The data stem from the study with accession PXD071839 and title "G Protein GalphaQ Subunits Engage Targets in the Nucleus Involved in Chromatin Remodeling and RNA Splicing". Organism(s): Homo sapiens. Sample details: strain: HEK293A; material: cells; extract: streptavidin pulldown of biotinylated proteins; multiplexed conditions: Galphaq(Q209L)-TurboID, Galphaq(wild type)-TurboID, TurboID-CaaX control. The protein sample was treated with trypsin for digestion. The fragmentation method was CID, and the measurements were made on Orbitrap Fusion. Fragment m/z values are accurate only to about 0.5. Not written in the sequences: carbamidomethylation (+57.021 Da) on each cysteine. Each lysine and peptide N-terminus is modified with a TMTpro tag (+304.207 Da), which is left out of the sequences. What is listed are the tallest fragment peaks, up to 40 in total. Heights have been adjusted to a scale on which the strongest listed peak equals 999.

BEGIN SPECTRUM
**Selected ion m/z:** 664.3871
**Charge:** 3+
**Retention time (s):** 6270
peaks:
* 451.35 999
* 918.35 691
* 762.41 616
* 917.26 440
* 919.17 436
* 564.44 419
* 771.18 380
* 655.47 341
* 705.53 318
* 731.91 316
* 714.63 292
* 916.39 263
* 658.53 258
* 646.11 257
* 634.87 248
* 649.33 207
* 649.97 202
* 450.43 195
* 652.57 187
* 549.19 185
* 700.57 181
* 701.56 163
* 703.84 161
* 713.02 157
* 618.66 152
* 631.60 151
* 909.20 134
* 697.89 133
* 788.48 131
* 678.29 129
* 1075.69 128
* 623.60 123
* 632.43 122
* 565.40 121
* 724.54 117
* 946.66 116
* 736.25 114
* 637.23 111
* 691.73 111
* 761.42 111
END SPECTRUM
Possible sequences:
- AELQSLEQSHLK (99%)
PTMs: only the fixed ones
Formula: C75[13C]14H149N19[15N]4O27
Organism: Homo sapiens
Observed mass: 1990.139 Da
Order not shown by the fragments: A1-Q4, S5-L6
What each peak is: {"y1+": 451.35, "y2+": 564.44, "y2+ isotope": 565.40, "y8++": 623.60, "b9++": 646.11, "precursor-H2O+++": 658.53, "b10-H2O++": 705.53, "b10++": 714.63, "b11++": 771.18, "y4+": 788.48, "y5+": 916.39, "b6+": 946.66, "b7+": 1075.69}